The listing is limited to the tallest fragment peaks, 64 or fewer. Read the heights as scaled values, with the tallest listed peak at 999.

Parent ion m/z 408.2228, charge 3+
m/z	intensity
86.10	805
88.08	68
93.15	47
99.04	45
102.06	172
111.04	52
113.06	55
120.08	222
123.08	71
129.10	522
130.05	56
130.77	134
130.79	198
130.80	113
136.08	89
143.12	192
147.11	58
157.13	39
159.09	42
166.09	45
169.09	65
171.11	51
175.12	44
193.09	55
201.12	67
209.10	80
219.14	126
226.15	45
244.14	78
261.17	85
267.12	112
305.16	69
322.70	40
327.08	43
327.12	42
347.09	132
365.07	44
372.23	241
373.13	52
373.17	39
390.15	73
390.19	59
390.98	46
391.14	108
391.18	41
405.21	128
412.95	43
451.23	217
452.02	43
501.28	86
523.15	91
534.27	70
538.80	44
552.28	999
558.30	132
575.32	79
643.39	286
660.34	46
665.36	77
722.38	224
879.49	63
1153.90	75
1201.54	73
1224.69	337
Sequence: RSKEGLTERF - near certain, 99%
Elemental formula: C52H87N17O17; Mass error: -0.0 ppm; Matched intensity: 46%; Backbone bonds with an ion: 7 of 9; Source protein: Lysine--tRNA ligase (KARS1, Q15046); Residues: 477-486; Neutral mass: 1221.647 Da; Residues whose order the peaks leave open: R1-S2, E8-R9
Assigned peaks:
166.09 y1+
451.23 y3+
552.28 y4+
665.36 y5+
722.38 y6+
244.14 b2+
372.23 b3+
501.28 b4+
558.30 b5+
305.16 y2-NH3+
534.27 y4-H2O+
143.12 int GL-CO
171.11 int GL
86.10 imm(L/I)
102.06 imm(E)
120.08 imm(F)

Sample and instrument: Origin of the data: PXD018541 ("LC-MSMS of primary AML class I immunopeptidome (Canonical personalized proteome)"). Source species: Homo sapiens. Sample conditions: material: leukemic blasts; clinical group: acute myeloid leukemia; extract: MHC class I peptides. Take into account that no protease digestion was applied to these peptides. Data were collected on Q Exactive HF.